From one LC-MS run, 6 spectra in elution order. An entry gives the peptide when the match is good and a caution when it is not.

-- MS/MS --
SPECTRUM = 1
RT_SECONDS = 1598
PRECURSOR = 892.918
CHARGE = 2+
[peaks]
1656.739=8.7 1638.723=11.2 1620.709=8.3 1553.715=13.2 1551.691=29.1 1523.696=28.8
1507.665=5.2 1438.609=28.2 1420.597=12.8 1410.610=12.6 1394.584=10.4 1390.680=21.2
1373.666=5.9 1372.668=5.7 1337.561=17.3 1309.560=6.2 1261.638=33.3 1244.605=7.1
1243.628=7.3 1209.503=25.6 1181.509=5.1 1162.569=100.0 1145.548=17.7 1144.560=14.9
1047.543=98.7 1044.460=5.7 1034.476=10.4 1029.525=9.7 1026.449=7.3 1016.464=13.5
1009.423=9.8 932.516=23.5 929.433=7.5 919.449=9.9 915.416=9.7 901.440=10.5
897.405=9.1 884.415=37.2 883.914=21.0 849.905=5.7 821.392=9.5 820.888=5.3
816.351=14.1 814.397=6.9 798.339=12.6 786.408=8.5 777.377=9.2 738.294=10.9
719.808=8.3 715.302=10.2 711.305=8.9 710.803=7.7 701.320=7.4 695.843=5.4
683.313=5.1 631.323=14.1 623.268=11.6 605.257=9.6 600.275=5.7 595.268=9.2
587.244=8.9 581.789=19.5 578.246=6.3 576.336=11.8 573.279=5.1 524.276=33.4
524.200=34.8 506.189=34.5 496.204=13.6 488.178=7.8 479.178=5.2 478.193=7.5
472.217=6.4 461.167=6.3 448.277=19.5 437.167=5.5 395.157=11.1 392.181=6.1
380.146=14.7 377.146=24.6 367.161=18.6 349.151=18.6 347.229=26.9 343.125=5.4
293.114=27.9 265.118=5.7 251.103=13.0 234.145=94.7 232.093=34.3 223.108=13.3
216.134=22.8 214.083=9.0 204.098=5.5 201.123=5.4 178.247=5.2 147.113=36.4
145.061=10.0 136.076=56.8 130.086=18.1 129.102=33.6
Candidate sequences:
* SGSYEVN(+0.98)DRAEQTLSK [confident]
Fragment ions:
m/z 129.102: y1-H2O
m/z 130.086: y1-NH3
m/z 136.076: immonium Y
m/z 145.061: b2
m/z 147.113: y1
m/z 201.123: LS internal
m/z 204.098: a3
m/z 214.083: b3-H2O
m/z 216.134: y2-H2O
m/z 223.108: SY-CO internal
m/z 232.093: b3
m/z 234.145: y2
m/z 251.103: SY internal
m/z 265.118: YE-CO internal
m/z 293.114: YE internal
m/z 347.229: y3
m/z 367.161: a4
m/z 377.146: b4-H2O
m/z 380.146: SYE internal
m/z 392.181: YEV internal
m/z 395.157: b4
m/z 437.167: GSYE internal
m/z 448.277: y4
m/z 472.217: DRAE internal
m/z 496.204: a5
m/z 506.189: b5-H2O
m/z 524.200: b5
m/z 524.276: y9(2+)
m/z 573.279: y10-NH3(2+)
m/z 576.336: y5
m/z 581.789: y10(2+)
m/z 595.268: a6
m/z 605.257: b11(2+)
m/z 623.268: b6
m/z 631.323: y11(2+)
m/z 695.843: y12(2+)
m/z 710.803: b13-H2O(2+)
m/z 711.305: b13-H2O(2+) iso1
m/z 719.808: b13(2+)
m/z 738.294: b7
m/z 777.377: y13(2+)
m/z 820.888: y14(2+)
m/z 821.392: y14(2+) iso1
m/z 883.914: parent-H2O(2+)
m/z 884.415: parent-H2O(2+) iso1
m/z 932.516: y8
m/z 1009.423: b9
m/z 1029.525: y9-H2O
m/z 1047.543: y9
m/z 1144.560: y10-H2O
m/z 1145.548: y10-NH3
m/z 1162.569: y10
m/z 1181.509: a11
m/z 1209.503: b11
m/z 1243.628: y11-H2O
m/z 1244.605: y11-NH3
m/z 1261.638: y11
m/z 1309.560: a12
m/z 1337.561: b12
m/z 1372.668: y12-H2O
m/z 1373.666: y12-NH3
m/z 1390.680: y12
m/z 1410.610: a13
m/z 1420.597: b13-H2O
m/z 1438.609: b13
m/z 1523.696: a14
m/z 1551.691: b14
m/z 1620.709: b15-H2O
m/z 1638.723: b15

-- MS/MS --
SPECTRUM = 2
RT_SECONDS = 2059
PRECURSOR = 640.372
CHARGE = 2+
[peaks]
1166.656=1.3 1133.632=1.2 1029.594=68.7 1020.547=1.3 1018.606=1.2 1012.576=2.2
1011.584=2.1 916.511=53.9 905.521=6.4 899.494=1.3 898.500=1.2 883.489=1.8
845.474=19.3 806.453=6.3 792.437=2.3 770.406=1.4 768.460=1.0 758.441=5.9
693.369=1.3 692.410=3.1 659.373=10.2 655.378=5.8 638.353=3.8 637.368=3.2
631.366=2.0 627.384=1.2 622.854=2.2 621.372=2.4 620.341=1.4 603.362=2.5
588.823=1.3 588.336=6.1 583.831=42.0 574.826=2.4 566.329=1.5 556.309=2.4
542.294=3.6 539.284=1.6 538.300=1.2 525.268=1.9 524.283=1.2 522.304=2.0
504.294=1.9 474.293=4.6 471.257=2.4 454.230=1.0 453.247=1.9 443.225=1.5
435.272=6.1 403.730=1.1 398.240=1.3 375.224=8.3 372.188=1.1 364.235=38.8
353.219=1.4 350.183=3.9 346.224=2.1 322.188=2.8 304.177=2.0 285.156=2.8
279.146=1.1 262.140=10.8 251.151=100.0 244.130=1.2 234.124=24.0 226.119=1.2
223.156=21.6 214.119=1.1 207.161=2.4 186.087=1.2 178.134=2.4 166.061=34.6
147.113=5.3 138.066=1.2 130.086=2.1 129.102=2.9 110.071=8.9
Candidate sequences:
* IHLASVANVLDK [confident]
Fragment ions:
m/z 110.071: immonium H
m/z 129.102: y1-H2O
m/z 130.086: y1-NH3
m/z 147.113: y1
m/z 186.087: AN internal
m/z 214.119: NV internal
m/z 223.156: a2
m/z 244.130: y2-H2O
m/z 251.151: b2
m/z 262.140: y2
m/z 285.156: VAN internal
m/z 322.188: HLA internal
m/z 346.224: b3-H2O
m/z 364.235: b3
m/z 372.188: SVAN internal
m/z 375.224: y3
m/z 398.240: ANVL internal
m/z 403.730: b8(2+)
m/z 435.272: b4
m/z 474.293: y4
m/z 504.294: b5-H2O
m/z 522.304: b5
m/z 574.826: y11-H2O(2+)
m/z 583.831: y11(2+)
m/z 588.336: y5
m/z 603.362: b6-H2O
m/z 621.372: b6
m/z 631.366: parent-H2O(2+)
m/z 659.373: y6
m/z 692.410: b7
m/z 758.441: y7
m/z 806.453: b8
m/z 845.474: y8
m/z 898.500: y9-H2O
m/z 905.521: b9
m/z 916.511: y9
m/z 1011.584: y10-H2O
m/z 1012.576: y10-NH3
m/z 1018.606: b10
m/z 1029.594: y10
m/z 1133.632: b11
m/z 1166.656: y11

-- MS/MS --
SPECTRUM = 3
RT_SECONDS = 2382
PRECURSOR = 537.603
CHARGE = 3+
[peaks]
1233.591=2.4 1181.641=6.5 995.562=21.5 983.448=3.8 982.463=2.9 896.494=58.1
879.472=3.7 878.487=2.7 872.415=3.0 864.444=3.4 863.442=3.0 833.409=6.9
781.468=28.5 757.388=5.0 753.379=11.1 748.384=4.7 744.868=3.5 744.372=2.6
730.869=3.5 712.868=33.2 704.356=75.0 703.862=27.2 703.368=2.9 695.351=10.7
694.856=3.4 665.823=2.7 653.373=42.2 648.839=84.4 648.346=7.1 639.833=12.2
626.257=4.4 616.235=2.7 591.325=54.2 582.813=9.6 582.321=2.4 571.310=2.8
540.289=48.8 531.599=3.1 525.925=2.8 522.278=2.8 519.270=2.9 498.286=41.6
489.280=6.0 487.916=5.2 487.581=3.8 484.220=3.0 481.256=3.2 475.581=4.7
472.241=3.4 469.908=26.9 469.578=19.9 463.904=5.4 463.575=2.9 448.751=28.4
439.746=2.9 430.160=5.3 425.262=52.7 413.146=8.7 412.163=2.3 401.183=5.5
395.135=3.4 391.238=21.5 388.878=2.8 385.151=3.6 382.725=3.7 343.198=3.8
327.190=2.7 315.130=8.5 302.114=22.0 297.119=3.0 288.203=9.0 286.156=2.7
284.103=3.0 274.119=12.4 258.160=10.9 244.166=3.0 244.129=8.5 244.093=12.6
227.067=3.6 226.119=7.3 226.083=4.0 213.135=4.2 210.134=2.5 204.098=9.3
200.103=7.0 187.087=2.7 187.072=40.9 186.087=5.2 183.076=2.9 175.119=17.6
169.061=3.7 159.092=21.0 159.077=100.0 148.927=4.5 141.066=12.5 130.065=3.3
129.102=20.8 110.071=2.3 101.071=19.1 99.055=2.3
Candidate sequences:
* DAQN(+0.98)WVDKIDHLR [confident]
Fragment ions:
m/z 101.071: immonium Q
m/z 110.071: immonium H
m/z 159.077: a2
m/z 159.092: immonium W
m/z 169.061: b2-H2O
m/z 175.119: y1
m/z 187.072: b2
m/z 200.103: AQ internal
m/z 213.135: y3(2+)
m/z 244.093: QN(+0.98) internal
m/z 244.129: DK internal
m/z 258.160: WV-CO internal
m/z 274.119: N(+0.98)W-CO internal
m/z 286.156: WV internal
m/z 288.203: y2
m/z 297.119: b3-H2O
m/z 302.114: N(+0.98)W internal
m/z 315.130: b3
m/z 327.190: y5(2+)
m/z 343.198: VDK internal
m/z 382.725: y6-NH3(2+)
m/z 391.238: y6(2+)
m/z 401.183: N(+0.98)WV internal
m/z 425.262: y3
m/z 430.160: b4
m/z 439.746: y7-H2O(2+)
m/z 448.751: y7(2+)
m/z 472.241: DKID internal
m/z 475.581: y11(3+)
m/z 489.280: y8-H2O(2+)
m/z 498.286: y8(2+)
m/z 522.278: y4-H2O
m/z 531.599: parent-H2O(3+)
m/z 540.289: y4
m/z 582.321: y9-H2O(2+)
m/z 582.813: y9-NH3(2+)
m/z 591.325: y9(2+)
m/z 616.235: b5
m/z 639.833: y10-H2O(2+)
m/z 648.839: y10(2+)
m/z 653.373: y5
m/z 703.862: y11-H2O(2+)
m/z 704.356: y11-NH3(2+)
m/z 712.868: y11(2+)
m/z 748.384: y12(2+)
m/z 781.468: y6
m/z 878.487: y7-H2O
m/z 879.472: y7-NH3
m/z 896.494: y7
m/z 995.562: y8
m/z 1181.641: y9

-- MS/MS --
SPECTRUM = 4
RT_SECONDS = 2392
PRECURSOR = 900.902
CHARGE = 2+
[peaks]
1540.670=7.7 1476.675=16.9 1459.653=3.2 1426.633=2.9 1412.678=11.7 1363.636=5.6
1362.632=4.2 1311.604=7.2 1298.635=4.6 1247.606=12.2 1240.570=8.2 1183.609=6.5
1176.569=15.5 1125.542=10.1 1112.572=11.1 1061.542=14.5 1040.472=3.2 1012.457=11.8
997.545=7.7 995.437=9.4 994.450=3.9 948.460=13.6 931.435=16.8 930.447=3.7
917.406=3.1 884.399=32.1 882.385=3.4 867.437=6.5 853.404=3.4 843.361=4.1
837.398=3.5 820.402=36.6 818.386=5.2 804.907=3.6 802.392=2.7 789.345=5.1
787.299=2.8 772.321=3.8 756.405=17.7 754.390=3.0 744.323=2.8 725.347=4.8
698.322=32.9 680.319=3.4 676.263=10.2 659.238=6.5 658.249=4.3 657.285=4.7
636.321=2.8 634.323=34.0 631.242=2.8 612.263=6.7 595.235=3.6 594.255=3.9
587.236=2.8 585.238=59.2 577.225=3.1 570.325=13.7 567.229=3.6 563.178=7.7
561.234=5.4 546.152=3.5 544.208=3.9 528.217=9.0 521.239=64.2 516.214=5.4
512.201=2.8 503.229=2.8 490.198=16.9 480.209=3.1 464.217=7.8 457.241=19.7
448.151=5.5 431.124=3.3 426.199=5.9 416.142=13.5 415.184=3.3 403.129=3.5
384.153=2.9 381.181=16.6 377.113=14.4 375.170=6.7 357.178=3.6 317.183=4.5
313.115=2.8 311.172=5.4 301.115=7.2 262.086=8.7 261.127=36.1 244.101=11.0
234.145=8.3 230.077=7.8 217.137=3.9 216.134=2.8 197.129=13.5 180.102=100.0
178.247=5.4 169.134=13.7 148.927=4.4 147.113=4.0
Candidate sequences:
* LM(+15.99)NDADLQWLGMM(+31.99)SK [tentative]
* LM(+15.99)NDADLQWLGM(+31.99)MSK [doubtful]
The peaks do not settle the modification site.
Fragment ions, assuming the first:
m/z 147.113: y1
m/z 197.129: b2-CH4SO
m/z 216.134: y2-H2O
m/z 234.145: y2
m/z 261.127: b2
m/z 301.115: NDA internal
m/z 311.172: b3-CH4SO
m/z 357.178: DLQ internal
m/z 375.170: b3
m/z 377.113: M(+15.99)ND internal
m/z 415.184: DADL internal
m/z 416.142: NDAD internal
m/z 426.199: b4-CH4SO
m/z 448.151: M(+15.99)NDA internal
m/z 490.198: b4
m/z 528.217: y4
m/z 544.208: b5-NH3
m/z 561.234: b5
m/z 567.229: y5-H2O
m/z 585.238: y5
m/z 612.263: b6-CH4SO
m/z 658.249: b6-H2O
m/z 659.238: b6-NH3
m/z 676.263: b6
m/z 698.322: y6
m/z 725.347: b7-CH4SO
m/z 772.321: b7-NH3
m/z 789.345: b7
m/z 853.404: b8-CH4SO
m/z 884.399: y7
m/z 917.406: b8
m/z 994.450: y8-H2O
m/z 995.437: y8-NH3
m/z 1012.457: y8
m/z 1125.542: y9
m/z 1240.570: y10
m/z 1311.604: y11
m/z 1426.633: y12
m/z 1540.670: y13

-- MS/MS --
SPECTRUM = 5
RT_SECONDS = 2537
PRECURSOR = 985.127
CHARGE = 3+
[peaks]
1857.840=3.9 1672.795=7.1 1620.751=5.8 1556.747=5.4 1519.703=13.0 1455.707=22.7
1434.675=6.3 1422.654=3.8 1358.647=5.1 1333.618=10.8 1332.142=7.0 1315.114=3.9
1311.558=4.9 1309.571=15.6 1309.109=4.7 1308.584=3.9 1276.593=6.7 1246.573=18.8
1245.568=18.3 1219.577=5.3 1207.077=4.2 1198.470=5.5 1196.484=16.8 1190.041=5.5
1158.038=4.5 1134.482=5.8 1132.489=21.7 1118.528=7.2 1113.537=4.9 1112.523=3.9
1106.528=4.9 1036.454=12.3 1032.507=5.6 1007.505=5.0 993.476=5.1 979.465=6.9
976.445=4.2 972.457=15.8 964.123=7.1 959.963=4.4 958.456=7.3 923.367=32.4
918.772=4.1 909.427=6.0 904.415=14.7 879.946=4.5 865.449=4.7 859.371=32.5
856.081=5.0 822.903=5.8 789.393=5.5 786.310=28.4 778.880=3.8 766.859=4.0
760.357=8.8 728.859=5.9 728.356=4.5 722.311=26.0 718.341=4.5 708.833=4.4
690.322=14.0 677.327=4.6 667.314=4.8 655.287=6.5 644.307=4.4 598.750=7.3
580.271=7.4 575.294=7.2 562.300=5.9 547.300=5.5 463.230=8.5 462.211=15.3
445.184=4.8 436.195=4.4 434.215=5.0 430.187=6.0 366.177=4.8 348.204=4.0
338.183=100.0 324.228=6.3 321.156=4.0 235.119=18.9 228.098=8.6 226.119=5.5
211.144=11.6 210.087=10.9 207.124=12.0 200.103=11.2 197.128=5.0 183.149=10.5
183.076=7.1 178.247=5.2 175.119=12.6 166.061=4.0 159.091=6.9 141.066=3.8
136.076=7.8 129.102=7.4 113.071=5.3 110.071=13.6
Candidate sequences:
* (+26.02)-NSPHLDVDKWDTPILC(+57.02)IHGEM(+15.99)DYR [fairly confident]
Fragment ions:
m/z 110.071: immonium H
m/z 113.071: a1
m/z 136.076: immonium Y
m/z 141.066: b1
m/z 159.091: immonium W
m/z 175.119: y1
m/z 183.149: PI-CO internal
m/z 200.103: a2
m/z 207.124: PH-CO internal
m/z 210.087: b2-H2O
m/z 211.144: PI internal
m/z 228.098: b2
m/z 235.119: PH internal
m/z 321.156: y2-NH3
m/z 324.228: PIL internal
m/z 338.183: y2
m/z 348.204: PHL internal
m/z 366.177: HLD internal
m/z 434.215: a4
m/z 445.184: b4-NH3
m/z 462.211: b4
m/z 463.230: PHLD internal
m/z 547.300: a5
m/z 562.300: PHLDV internal
m/z 575.294: b5
m/z 598.750: y9(2+)
m/z 655.287: y10(2+)
m/z 667.314: b11(2+)
m/z 677.327: PHLDVD internal
m/z 690.322: b6
m/z 708.833: b12-H2O(2+)
m/z 722.311: y6-CH4SO
m/z 728.356: y12-CH4SO(2+)
m/z 728.859: y12-CH4SO(2+) iso1
m/z 760.357: y12(2+)
m/z 786.310: y6
m/z 789.393: b7
m/z 822.903: b14(2+)
m/z 859.371: y7-CH4SO
m/z 904.415: b8
m/z 909.427: y22(3+)
m/z 923.367: y7
m/z 972.457: y8-CH4SO
m/z 1032.507: b9
m/z 1036.454: y8
m/z 1132.489: y9-CH4SO
m/z 1158.038: y19-CH4SO(2+)
m/z 1190.041: y19(2+)
m/z 1196.484: y9
m/z 1245.568: y10-CH4SO
m/z 1246.573: y20(2+)
m/z 1308.584: b22(2+)
m/z 1309.571: y10
m/z 1315.114: y21(2+)
m/z 1333.618: b11
m/z 1358.647: y11-CH4SO
m/z 1422.654: y11
m/z 1434.675: b12
m/z 1455.707: y12-CH4SO
m/z 1519.703: y12
m/z 1556.747: y13-CH4SO
m/z 1620.751: y13

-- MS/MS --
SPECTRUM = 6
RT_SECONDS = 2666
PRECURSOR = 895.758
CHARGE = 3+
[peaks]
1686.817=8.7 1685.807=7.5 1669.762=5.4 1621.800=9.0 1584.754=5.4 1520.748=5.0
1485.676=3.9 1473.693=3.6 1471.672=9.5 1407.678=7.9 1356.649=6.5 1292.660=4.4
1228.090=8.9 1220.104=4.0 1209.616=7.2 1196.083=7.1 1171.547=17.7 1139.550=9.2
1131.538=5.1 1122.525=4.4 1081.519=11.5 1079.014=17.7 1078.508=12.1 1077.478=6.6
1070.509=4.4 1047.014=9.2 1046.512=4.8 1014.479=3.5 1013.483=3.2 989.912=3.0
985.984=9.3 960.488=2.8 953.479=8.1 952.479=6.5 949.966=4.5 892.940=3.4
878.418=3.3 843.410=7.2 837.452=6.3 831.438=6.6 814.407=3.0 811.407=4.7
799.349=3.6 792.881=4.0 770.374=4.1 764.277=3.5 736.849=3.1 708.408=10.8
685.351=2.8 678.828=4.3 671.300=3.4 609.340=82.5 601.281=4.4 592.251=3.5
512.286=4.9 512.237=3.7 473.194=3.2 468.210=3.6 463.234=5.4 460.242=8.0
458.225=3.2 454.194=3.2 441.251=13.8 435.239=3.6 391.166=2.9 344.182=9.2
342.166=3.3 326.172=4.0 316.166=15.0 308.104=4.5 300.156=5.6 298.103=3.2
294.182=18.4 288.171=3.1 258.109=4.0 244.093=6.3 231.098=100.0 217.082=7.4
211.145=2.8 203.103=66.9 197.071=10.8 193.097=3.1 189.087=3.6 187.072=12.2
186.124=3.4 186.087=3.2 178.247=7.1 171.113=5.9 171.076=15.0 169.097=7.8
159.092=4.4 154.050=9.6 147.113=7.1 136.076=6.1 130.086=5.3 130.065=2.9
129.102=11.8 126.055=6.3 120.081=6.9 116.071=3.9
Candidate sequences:
* NELGEGEANVTLDMKEDEVPAFFK picked at isotope +3 [fairly confident]
* NELGEGEAN(+0.98)VTLDMKEDEVPAFFK picked at isotope +2 [doubtful]
* N(+0.98)ELGEGEANVTLDMKEDEVPAFFK picked at isotope +2 [doubtful]
Deamidation and a 13C precursor both add about 1 Da.
Fragment ions, assuming the first:
m/z 120.081: immonium F
m/z 129.102: y1-H2O
m/z 130.086: y1-NH3
m/z 147.113: y1
m/z 244.093: b2
m/z 258.109: GEA internal
m/z 294.182: y2
m/z 300.156: ELG internal
m/z 316.166: PAF internal
m/z 326.172: EVP internal
m/z 441.251: y3
m/z 463.234: PAFF internal
m/z 512.286: y4
m/z 609.340: y5
m/z 708.408: y6
m/z 837.452: y7
m/z 952.479: y8
m/z 953.479: y8 iso1
m/z 1070.509: y19(2+)
m/z 1077.478: b20-NH3(2+)
m/z 1081.519: y9
m/z 1209.616: y10

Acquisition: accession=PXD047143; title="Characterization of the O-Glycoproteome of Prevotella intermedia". The sample comes from Prevotella intermedia ATCC 25611 = DSM 20706. Sample conditions: strain: ATCC 25611. Enzyme used for proteolysis: trypsin. Acquisition instrument: Orbitrap Fusion Lumos.